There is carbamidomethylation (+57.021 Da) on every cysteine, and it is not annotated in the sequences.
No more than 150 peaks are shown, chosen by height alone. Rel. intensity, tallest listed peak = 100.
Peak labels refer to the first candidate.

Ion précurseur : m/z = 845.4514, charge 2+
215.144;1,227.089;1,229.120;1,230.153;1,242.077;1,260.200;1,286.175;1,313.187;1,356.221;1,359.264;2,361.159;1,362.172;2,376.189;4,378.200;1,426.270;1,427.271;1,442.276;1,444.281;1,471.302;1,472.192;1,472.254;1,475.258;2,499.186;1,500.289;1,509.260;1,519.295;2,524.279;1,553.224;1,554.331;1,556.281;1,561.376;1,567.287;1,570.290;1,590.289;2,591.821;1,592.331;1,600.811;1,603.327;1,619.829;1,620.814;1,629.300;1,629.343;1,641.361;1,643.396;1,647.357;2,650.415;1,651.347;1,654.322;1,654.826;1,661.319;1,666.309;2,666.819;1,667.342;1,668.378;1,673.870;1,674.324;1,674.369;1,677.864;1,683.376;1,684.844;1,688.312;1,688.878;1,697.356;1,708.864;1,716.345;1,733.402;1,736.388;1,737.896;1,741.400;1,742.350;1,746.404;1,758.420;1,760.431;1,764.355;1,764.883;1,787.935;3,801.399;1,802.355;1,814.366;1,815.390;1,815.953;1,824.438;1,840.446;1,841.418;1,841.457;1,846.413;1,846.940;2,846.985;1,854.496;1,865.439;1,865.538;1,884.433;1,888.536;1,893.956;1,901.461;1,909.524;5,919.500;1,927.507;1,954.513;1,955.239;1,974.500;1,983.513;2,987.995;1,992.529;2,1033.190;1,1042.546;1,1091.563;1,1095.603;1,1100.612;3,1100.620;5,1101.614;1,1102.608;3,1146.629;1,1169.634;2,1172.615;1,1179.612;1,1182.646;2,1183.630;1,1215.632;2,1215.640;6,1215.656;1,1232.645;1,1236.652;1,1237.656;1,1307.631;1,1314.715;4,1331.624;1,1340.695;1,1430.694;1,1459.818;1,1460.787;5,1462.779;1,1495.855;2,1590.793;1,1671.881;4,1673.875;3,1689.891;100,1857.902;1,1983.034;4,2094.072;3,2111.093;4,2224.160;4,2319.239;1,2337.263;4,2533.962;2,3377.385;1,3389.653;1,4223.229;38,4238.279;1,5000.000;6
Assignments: 229.120 b2, 260.200 y2, 359.264 y3, 376.189 b3, 475.258 b4, 519.295 y4, 590.289 b5, 647.357 y5, 666.309 b11 2+, 760.431 y6, 787.935 y13 2+, 802.355 b7, 888.536 y7, 1100.612 y9, 1101.614 y9 13C, 1215.640 y10, 1314.715 y11, 1331.624 b11, 1430.694 b12, 1689.891 prec
Candidate peptides:
1. DLFVDPDKLQCVLK [90%]
Monoisotopic mass: 1688.8807 Da; Precursor error: +4.4 ppm; Share of listed intensity explained: 43%; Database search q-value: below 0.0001; Measured neutral mass: 1688.888 Da

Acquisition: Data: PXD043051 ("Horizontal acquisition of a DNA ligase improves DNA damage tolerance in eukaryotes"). The sample under study is from Adineta vaga. Digest: trypsin. Analysis was carried out on timsTOF Pro.